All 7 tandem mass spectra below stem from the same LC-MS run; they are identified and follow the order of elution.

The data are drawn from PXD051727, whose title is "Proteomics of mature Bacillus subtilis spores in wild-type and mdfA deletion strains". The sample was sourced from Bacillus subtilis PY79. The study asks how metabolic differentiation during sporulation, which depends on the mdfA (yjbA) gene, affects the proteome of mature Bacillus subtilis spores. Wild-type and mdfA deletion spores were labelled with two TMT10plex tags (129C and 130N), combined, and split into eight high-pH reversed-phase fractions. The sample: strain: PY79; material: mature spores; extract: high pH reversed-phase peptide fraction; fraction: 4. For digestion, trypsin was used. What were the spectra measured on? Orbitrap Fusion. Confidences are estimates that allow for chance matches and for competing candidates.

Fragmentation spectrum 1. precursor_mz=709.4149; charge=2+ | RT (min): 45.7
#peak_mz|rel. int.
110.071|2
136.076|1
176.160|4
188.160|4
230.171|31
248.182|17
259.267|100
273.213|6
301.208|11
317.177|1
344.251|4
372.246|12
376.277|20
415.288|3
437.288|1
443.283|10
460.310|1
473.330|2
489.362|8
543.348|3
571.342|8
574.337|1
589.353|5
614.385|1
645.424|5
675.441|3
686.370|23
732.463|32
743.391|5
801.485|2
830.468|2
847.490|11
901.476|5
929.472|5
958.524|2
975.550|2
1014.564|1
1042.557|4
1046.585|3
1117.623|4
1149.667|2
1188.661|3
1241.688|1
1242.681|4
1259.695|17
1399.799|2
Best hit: [TMT6plex]-AAAQN[Deamidated]GWIK[TMT6plex]
Confidence in the match: high, 99%
Calculated mass: 1416.8131 Da; From protein: Delta-aminolevulinic acid dehydratase (hemB, P30950); Organism: Bacillus subtilis; Order not shown by the fragments: none
Explained peaks: 230.171 (whole tag), 273.213 (a1), 301.208 (b1), 344.251 (a2), 372.246 (b2), 376.277 (y1), 415.288 (a3), 443.283 (b3), 489.362 (y2), 543.348 (a4), 571.342 (b4), 675.441 (y3), 686.370 (b5), 732.463 (y4), 743.391 (b6), 830.468 (y5-NH3), 847.490 (y5), 901.476 (a7), 929.472 (b7), 958.524 (y6-NH3), 975.550 (y6), 1014.564 (a8), 1042.557 (b8), 1046.585 (y7), 1117.623 (y8)

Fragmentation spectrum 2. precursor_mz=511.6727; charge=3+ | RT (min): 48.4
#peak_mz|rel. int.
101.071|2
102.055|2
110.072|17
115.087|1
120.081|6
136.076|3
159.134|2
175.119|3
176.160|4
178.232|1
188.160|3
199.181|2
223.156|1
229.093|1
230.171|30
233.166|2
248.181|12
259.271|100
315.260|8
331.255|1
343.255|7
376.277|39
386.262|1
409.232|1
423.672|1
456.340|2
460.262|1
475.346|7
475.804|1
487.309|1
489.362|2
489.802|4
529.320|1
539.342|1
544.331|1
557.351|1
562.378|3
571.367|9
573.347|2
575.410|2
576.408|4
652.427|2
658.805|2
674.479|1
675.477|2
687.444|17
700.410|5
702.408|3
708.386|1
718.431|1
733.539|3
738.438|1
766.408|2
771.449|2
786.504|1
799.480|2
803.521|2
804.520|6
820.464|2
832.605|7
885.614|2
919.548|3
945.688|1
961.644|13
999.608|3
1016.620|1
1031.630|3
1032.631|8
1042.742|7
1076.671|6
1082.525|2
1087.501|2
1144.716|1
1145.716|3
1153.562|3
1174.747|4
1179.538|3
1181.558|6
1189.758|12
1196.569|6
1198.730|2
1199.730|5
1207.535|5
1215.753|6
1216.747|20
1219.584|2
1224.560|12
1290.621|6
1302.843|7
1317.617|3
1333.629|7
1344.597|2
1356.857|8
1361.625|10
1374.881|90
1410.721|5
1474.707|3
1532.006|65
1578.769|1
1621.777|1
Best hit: [TMT6plex]-IIDEVK[TMT6plex]K[TMT6plex] selected as M+1
Confidence in the match: fairly high, 95%
Calculated mass: 1530.9954 Da; From protein: Probable ATP-dependent helicase YpvA (ypvA, P50831); Organism: Bacillus subtilis; Order not shown by the fragments: none
Explained peaks: 102.055 (Imm-E), 230.171 (whole tag), 315.260 (a1), 343.255 (b1), 376.277 (y1), 456.340 (b2), 571.367 (b3), 700.410 (b4), 733.539 (y2), 799.480 (b5), 832.605 (y3), 961.644 (y4), 1076.671 (y5), 1189.758 (y6), 1532.006 (prec)

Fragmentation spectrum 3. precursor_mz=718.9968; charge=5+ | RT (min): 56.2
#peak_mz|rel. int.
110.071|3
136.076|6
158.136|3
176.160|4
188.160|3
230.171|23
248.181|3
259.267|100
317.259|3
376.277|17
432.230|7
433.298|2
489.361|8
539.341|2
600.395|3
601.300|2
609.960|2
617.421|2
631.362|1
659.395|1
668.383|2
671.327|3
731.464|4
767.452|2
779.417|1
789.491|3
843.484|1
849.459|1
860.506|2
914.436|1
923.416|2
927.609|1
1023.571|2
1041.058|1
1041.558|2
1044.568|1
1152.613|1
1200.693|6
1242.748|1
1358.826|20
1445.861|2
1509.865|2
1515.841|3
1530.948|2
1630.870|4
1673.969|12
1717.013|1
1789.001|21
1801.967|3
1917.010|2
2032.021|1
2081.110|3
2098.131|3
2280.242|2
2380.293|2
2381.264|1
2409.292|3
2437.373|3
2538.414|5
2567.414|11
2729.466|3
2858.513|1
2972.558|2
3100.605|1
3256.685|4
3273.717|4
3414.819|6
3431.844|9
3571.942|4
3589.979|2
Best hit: [TMT6plex]-SDK[TMT6plex]PK[TMT6plex]DSIDDYEK[TMT6plex]EYENQLK[TMT6plex] selected as M+1
Confidence in the match: high, 99%
Calculated mass: 3588.9537 Da; From protein: Stage III sporulation protein AG (spoIIIAG, P49784); Organism: Bacillus subtilis; Order not shown by the fragments: S1-D2, P4-D6, Y11-E12
Explained peaks: 136.076 (Imm-Y), 230.171 (whole tag), 376.277 (y1), 432.230 (b2), 489.361 (y2), 600.395 (y3-NH3), 617.421 (y3), 731.464 (y4), 779.417 (internal YEK[TMT6plex]E), 789.491 (b3), 843.484 (y5-NH3), 860.506 (y5), 927.609 (internal DK[TMT6plex]PK[TMT6plex]), 1023.571 (y6), 1041.058 (b12++), 1041.558 (b12++ isotope), 1152.613 (y7), 1358.826 (b6), 1445.861 (b7), 1509.865 (y8), 1673.969 (b9), 1789.001 (b10), 1801.967 (y10), 1917.010 (y11), 2032.021 (y12), 2081.110 (b12), 2567.414 (b14), 3589.979 (prec)

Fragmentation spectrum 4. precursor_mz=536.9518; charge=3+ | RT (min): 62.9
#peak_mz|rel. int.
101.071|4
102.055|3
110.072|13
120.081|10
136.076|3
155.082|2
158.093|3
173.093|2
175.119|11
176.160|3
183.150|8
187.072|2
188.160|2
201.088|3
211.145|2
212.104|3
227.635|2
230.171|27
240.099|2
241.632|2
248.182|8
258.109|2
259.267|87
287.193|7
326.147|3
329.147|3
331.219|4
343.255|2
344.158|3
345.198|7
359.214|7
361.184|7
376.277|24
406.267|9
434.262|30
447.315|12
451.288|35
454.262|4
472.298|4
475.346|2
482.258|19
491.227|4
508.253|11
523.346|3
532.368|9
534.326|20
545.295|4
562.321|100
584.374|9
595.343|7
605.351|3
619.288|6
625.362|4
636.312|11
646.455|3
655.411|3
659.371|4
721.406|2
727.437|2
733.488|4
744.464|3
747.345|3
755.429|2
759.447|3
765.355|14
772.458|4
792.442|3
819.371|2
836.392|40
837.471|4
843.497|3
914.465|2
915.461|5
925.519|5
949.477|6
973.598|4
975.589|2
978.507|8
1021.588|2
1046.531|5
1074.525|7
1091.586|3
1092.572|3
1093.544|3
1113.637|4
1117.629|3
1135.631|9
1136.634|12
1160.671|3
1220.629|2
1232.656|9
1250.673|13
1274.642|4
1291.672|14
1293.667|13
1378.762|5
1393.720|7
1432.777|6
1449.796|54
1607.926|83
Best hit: [TMT6plex]-GFQPLAEQFGER selected as M+1
Confidence in the match: high, 99%
Calculated mass: 1606.8306 Da; From protein: Uncharacterized UDP-glucosyltransferase YojK (yojK, O31853); Organism: Bacillus subtilis; Order not shown by the fragments: G10-E11
Explained peaks: 101.071 (Imm-Q), 102.055 (Imm-E), 120.081 (Imm-F), 158.093 (y1-NH3), 175.119 (y1), 230.171 (whole tag), 287.193 (b1), 329.147 (internal AEQ), 344.158 (y3-NH3), 361.184 (y3), 406.267 (a2), 434.262 (b2), 491.227 (y4-NH3), 508.253 (y4), 534.326 (a3), 545.295 (b3-NH3), 562.321 (b3), 619.288 (y5-NH3), 636.312 (y5), 659.371 (b4), 744.464 (a5), 747.345 (y6-H2O), 755.429 (b5-NH3), 765.355 (y6), 772.458 (b5), 819.371 (y7-NH3), 836.392 (y7), 843.497 (b6), 949.477 (y8), 1046.531 (y9)

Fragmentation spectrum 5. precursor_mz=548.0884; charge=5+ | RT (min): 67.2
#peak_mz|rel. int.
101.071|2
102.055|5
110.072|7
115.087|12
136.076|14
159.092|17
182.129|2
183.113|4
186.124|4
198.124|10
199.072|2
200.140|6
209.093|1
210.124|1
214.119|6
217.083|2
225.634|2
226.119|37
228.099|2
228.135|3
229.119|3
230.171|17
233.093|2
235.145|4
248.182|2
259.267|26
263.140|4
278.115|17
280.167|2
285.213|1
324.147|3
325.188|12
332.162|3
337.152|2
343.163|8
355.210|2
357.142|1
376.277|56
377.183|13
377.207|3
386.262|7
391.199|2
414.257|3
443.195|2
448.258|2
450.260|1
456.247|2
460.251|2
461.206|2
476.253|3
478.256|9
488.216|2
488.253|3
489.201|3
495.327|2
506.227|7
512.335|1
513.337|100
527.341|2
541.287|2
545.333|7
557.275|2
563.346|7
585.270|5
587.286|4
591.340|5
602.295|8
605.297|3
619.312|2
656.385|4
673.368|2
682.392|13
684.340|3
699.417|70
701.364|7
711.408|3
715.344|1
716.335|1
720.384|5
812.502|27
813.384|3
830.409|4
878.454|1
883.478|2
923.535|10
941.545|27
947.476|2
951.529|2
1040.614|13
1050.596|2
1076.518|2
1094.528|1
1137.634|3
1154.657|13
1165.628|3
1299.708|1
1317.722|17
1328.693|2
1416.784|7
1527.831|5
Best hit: [TMT6plex]-M[Oxidation]TIETGSEPQVYNVEIWHK[TMT6plex] selected as M+1
Confidence in the match: high, 98%
Calculated mass: 2734.4042 Da; From protein: Sporulation protein YdcC (ydcC, P96619); Organism: Bacillus subtilis; Order not shown by the fragments: T5-G6, S7-E8, P9-Q10
Explained peaks: 101.071 (Imm-Q), 102.055 (Imm-E), 110.072 (Imm-H), 136.076 (Imm-Y), 159.092 (Imm-W), 186.124 (internal NV-CO), 198.124 (internal PQ-CO), 199.072 (internal SE-H2O), 200.140 (internal QV-CO), 214.119 (internal NV), 217.083 (internal SE), 226.119 (internal PQ), 228.135 (internal QV), 229.119 (internal VE), 230.171 (whole tag), 235.145 (internal VY-CO), 263.140 (internal VY), 278.115 (internal YN), 324.147 (internal WH), 325.188 (internal PQV), 343.163 (internal NVE), 376.277 (y1), 377.183 (internal VYN), 377.207 (b1), 391.199 (internal QVY), 414.257 (b2-CH4SO), 450.260 (a2), 456.247 (internal NVEI), 476.253 (internal VYNV), 478.256 (b2), 488.253 (internal PQVY), 495.327 (y2-H2O), 506.227 (internal YNVE), 513.337 (y2), 527.341 (b3-CH4SO), 563.346 (a3), 591.340 (b3), 602.295 (internal PQVYN), 656.385 (b4-CH4SO), 682.392 (y3-NH3), 699.417 (y3), 701.364 (internal PQVYNV), 720.384 (b4), 812.502 (y4), 878.454 (b6), 923.535 (y5-H2O), 941.545 (y5), 947.476 (b7-H2O), 1040.614 (y6), 1076.518 (b8-H2O), 1094.528 (b8), 1137.634 (y7-NH3), 1154.657 (y7), 1299.708 (y8-H2O), 1317.722 (y8), 1416.784 (y9), 1527.831 (y10-NH3)

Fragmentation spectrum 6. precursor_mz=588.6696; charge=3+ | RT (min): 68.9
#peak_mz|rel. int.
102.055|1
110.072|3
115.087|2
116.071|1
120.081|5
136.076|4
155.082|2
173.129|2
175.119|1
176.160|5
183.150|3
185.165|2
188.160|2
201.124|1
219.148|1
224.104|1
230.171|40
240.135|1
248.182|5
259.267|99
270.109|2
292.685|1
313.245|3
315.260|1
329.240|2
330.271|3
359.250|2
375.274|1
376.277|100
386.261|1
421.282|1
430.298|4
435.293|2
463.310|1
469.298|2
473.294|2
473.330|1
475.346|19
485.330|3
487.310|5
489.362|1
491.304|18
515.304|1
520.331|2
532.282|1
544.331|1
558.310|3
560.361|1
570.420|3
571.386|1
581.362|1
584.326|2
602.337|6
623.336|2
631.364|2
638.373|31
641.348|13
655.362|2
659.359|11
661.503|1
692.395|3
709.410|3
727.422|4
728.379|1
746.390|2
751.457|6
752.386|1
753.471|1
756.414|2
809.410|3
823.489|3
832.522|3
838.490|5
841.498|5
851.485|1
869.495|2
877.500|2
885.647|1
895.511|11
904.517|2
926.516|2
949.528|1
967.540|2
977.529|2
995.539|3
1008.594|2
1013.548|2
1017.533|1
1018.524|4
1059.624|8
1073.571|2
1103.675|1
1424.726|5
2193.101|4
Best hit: EK[TMT6plex]DGPLGSLFDK[TMT6plex]
Confidence in the match: high, 99%
Calculated mass: 1762.9871 Da; From protein: Stage V sporulation protein AD (spoVAD, P40869); Organism: Bacillus subtilis; Order not shown by the fragments: E1-K2
Explained peaks: 102.055 (a1), 120.081 (Imm-F), 155.082 (internal GP), 173.129 (internal SL-CO), 201.124 (internal SL), 230.171 (whole tag), 270.109 (internal DGP), 359.250 (y1-NH3), 376.277 (y1), 469.298 (b2-H2O), 473.294 (y2-H2O), 487.310 (b2), 491.304 (y2), 584.326 (b3-H2O), 602.337 (b3), 631.364 (a4), 638.373 (y3), 641.348 (b4-H2O), 659.359 (b4), 751.457 (y4), 756.414 (b5), 838.490 (y5), 841.498 (a6), 851.485 (b6-H2O), 869.495 (b6), 877.500 (y6-H2O), 895.511 (y6), 926.516 (b7), 995.539 (b8-H2O), 1008.594 (y7), 1013.548 (b8)

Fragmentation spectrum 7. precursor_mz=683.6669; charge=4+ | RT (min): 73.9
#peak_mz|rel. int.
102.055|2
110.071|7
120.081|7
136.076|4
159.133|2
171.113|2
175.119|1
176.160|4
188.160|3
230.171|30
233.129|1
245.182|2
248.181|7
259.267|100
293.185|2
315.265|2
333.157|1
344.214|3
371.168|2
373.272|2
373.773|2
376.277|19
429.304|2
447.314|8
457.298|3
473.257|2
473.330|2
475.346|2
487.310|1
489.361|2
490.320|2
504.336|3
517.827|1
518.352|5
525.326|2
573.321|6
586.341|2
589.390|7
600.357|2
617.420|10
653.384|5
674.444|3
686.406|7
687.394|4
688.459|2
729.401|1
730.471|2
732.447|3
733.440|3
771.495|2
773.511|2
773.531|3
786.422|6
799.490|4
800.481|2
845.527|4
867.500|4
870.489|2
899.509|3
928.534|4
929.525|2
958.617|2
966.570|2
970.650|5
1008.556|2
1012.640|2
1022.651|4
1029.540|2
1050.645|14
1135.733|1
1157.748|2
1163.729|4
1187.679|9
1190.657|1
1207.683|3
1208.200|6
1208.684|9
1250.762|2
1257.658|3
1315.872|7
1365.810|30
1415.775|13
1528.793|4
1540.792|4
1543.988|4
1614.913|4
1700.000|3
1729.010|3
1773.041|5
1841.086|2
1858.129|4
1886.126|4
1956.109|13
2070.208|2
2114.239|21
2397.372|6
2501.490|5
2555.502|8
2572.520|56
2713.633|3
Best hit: [TMT6plex]-NIEEK[TMT6plex]DIDK[TMT6plex]IIDLQK[TMT6plex] selected as M+1
Confidence in the match: high, 99%
Calculated mass: 2729.6350 Da; From protein: Probable hydrolase YhcX (yhcX, P54608); Organism: Bacillus subtilis; Order not shown by the fragments: E4-D6, I7-D8
Explained peaks: 102.055 (Imm-E), 230.171 (whole tag), 344.214 (b1), 376.277 (y1), 429.304 (a2), 457.298 (b2), 487.310 (y2-NH3), 504.336 (y2), 586.341 (b3), 617.420 (y3), 732.447 (y4), 845.527 (y5), 958.617 (y6), 1187.679 (b6), 1315.872 (y7), 1415.775 (b8), 1543.988 (y9), 1773.041 (b9), 1858.129 (a10), 1886.126 (b10), 2114.239 (b12)